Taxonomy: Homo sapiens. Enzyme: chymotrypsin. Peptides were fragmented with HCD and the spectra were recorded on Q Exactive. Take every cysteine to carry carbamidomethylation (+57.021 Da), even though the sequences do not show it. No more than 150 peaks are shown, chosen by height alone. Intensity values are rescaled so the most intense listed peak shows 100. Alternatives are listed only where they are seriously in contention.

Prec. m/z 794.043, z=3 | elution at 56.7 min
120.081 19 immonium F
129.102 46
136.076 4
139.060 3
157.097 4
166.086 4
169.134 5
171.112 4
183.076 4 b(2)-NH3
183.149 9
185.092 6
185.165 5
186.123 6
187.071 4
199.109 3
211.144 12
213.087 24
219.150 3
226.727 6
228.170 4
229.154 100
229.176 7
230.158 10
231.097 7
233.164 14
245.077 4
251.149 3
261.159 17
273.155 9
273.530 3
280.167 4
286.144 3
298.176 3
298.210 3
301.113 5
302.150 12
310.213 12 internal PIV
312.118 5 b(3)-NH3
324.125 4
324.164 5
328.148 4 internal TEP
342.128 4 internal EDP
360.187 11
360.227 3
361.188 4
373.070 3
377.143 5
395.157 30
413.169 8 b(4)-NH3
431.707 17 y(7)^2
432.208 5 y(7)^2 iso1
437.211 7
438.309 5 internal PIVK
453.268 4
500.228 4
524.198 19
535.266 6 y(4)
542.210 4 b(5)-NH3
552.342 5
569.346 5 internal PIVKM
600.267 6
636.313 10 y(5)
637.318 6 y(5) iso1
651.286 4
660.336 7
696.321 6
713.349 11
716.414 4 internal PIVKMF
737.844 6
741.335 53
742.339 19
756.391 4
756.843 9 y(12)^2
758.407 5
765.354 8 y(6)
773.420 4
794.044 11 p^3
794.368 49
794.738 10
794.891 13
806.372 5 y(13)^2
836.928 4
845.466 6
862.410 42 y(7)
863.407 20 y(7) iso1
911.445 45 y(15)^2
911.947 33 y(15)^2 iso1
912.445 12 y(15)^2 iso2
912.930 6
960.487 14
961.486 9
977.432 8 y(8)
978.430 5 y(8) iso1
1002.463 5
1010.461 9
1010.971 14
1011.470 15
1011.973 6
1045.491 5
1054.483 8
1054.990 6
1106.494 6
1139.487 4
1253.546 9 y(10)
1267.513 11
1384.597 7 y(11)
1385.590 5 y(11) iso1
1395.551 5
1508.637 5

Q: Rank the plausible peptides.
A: QAETEPIVKMFEDPETTRQM
Probability: 0.99